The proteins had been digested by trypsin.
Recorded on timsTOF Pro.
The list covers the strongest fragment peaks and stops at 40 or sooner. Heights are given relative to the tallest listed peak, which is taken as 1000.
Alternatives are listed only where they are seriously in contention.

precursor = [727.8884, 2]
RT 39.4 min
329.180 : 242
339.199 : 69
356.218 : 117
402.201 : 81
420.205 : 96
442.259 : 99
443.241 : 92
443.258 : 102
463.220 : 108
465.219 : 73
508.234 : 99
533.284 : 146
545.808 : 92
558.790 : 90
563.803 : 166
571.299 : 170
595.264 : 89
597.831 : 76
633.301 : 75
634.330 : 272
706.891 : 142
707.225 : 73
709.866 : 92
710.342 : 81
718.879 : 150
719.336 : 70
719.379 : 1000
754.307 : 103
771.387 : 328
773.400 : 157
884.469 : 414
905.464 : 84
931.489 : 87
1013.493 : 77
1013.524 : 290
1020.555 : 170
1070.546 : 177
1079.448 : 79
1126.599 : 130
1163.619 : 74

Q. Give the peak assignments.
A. y4 = 420.205; y5 +L = 533.284; y6 +T = 634.330; y7 +H = 771.387; y8 +L = 884.469; y10 +LE = 1126.599; y10++ = 563.803; b3 +QSL = 329.180; b4 +L = 442.259; b5 +E = 571.299; b8-NH3 = 905.464; precursor-H2O++ = 718.879; precursor-NH3++ = 719.379; internal-SLLE = 443.241

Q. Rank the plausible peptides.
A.
- QSLLELHTLASDK - 99%

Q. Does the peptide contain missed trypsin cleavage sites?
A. None were missed.

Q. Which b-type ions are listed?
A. b3, b4 and b5.